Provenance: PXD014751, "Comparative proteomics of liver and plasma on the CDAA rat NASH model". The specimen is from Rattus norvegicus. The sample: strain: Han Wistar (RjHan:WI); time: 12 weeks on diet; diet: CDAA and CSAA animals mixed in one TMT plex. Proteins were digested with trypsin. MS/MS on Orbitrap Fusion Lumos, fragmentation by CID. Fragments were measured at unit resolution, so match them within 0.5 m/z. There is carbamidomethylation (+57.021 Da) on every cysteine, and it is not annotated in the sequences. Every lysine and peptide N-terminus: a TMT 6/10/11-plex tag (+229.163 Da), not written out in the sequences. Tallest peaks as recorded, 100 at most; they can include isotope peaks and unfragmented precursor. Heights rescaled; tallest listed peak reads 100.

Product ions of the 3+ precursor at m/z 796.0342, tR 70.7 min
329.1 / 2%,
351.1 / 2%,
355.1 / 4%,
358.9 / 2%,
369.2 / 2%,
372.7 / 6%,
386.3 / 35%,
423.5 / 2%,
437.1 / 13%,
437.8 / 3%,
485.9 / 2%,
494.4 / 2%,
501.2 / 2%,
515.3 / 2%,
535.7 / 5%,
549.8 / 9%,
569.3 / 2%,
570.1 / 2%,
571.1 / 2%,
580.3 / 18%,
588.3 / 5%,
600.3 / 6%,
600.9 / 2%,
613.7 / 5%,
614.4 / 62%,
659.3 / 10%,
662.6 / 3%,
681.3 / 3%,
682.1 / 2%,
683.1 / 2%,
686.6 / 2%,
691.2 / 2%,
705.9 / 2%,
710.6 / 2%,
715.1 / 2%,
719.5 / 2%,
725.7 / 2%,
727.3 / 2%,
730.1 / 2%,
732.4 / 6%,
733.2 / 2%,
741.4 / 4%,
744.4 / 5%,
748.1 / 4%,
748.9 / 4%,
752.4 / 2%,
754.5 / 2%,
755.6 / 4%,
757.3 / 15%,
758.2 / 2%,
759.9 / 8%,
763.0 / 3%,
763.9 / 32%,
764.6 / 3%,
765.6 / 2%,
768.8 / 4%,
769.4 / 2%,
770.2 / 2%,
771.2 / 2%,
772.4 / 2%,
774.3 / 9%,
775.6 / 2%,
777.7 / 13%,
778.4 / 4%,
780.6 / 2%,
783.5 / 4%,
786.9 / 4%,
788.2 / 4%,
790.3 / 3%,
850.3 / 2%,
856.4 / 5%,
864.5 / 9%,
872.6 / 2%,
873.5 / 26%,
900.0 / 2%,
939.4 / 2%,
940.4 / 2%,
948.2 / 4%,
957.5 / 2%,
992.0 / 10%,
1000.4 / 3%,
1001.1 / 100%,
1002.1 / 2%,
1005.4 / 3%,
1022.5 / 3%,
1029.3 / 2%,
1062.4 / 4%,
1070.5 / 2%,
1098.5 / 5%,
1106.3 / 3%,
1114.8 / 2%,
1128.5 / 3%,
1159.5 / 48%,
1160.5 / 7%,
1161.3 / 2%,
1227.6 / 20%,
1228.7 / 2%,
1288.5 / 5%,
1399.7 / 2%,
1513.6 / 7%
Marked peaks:
y(6) 588.3
y(7) +A 659.3
y(10) +GCE 1005.4
y(11) +G 1062.4
y(12) +P 1159.5
y(12)++ 580.3
y(13) +E 1288.5
y(15) +PQ 1513.6
y(15)++ 757.3
b(5) 744.4
b(5)++ 372.7
b(6) +E 873.5
b(6)++ 437.1
b(8) +PQ 1098.5
b(8)++ 549.8
b(9) +E 1227.6
b(9)++ 614.4
b(14)++ 864.5
b(15)++ +A 900.0
y(4)-NH3 369.2
y(4) or b(1) 386.3
b(17)-H2O++ or y(20)-H2O++ 992.0
y(20)++ or b(17)++ 1001.1
y(12) 13C 1160.5
b(9) 13C 1228.7
Likeliest peptide: RETGAEPQEPGGCEASDGPGR
Assignment confidence: confident
Calculated mass: 2385.0818 Da
Explained intensity: 63%
From protein: RCG44159 (Fam8a1, A6J712)
Position in protein: 65-85
Organism: Rattus norvegicus
Observed mass: 2385.081 Da
Residues the ladder does not order: R1-A5, P7-Q8, G12-E14, S16-R21